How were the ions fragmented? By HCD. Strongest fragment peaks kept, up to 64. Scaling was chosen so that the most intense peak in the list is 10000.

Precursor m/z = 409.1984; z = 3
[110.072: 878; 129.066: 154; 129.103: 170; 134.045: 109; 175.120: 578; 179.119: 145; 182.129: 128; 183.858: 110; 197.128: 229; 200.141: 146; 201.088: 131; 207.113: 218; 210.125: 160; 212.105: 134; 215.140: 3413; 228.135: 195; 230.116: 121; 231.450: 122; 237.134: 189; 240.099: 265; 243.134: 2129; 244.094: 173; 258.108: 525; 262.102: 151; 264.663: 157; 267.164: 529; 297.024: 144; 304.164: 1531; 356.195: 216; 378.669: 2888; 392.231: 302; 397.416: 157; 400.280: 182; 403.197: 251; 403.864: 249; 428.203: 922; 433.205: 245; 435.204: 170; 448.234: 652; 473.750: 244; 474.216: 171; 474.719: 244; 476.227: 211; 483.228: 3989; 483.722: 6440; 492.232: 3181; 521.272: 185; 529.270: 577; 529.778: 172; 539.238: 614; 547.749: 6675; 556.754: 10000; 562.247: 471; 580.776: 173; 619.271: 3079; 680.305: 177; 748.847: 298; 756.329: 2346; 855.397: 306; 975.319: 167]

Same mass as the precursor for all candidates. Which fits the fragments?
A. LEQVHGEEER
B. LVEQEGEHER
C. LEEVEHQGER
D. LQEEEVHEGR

Option A: LEQVHGEEER. b and y ion matches: 12 for A, 5 for B, 6 for C and 5 for D.

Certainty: 99%
Fragment annotation:
y9++ 556.754
y9-H2O++ 547.749
y8-NH3++ 483.722
y8-H2O++ 483.228
a2 215.140
y8++ 492.232
y5 619.271
y6++ 378.669
y6 756.329
b2 243.134
y2 304.164
y7++ 428.203
H immonium 110.072
y1 175.120
int(EQ) 258.108
y4 562.247
y7 855.397
int(EQ-H2O) 240.099
parent-H2O+++ 403.197
y3 433.205
int(QV) 228.135
int(VH) 237.134
int(QV-CO) 200.141
int(EQ-CO) 230.116